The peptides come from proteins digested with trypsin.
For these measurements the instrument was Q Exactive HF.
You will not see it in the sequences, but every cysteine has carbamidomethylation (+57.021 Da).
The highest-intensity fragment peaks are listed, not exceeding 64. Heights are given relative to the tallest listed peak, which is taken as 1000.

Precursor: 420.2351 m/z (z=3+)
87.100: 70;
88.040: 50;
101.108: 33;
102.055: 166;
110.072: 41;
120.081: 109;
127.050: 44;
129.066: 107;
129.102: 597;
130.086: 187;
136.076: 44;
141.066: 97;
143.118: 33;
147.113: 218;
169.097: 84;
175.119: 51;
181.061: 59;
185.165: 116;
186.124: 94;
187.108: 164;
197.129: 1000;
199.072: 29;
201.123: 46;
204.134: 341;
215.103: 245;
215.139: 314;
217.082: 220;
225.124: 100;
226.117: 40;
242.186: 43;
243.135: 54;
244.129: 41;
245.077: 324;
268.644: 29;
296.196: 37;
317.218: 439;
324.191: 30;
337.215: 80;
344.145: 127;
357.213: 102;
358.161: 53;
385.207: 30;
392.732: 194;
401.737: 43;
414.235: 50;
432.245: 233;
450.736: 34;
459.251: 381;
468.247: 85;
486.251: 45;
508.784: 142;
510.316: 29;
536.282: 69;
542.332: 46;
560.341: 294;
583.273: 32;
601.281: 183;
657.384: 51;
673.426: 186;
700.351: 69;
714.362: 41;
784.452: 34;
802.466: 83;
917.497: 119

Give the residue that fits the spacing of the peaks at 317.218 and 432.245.
The distance between the peaks is 115.027, which fits the residue mass of aspartate (D), 115.027.

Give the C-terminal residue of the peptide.
Lysine, written K.

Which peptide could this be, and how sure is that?
ELVDEIKDIGK
Match confidence: 0.99

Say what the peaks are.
{"129.102": "y1-H2O", "317.218": "y3", "459.251": "y8++", "204.134": "y2", "245.077": "internal DE", "215.139": "a2", "560.341": "y5", "215.103": "internal VD", "432.245": "y4", "217.082": "internal DE-CO", "147.113": "y1", "392.732": "y7-H2O++", "130.086": "y1-NH3", "673.426": "y6", "102.055": "a1", "187.108": "y2-NH3", "508.784": "y9++", "344.145": "internal VDE", "917.497": "y8", "357.213": "internal IKD", "225.124": "b2-H2O", "186.124": "y2-H2O", "802.466": "y7", "337.215": "y6++", "243.135": "b2", "358.161": "internal DEI", "414.235": "y4-H2O", "88.040": "imm(D)", "542.332": "y5-H2O", "242.186": "internal IK", "401.737": "y7++", "244.129": "internal KD", "450.736": "y8-NH3++", "784.452": "y7-H2O", "101.108": "imm(K)", "324.191": "b3-H2O"}

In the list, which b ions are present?
b2.

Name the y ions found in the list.
y1, y2, y3, y4, y5, y6, y7, y8 and y9.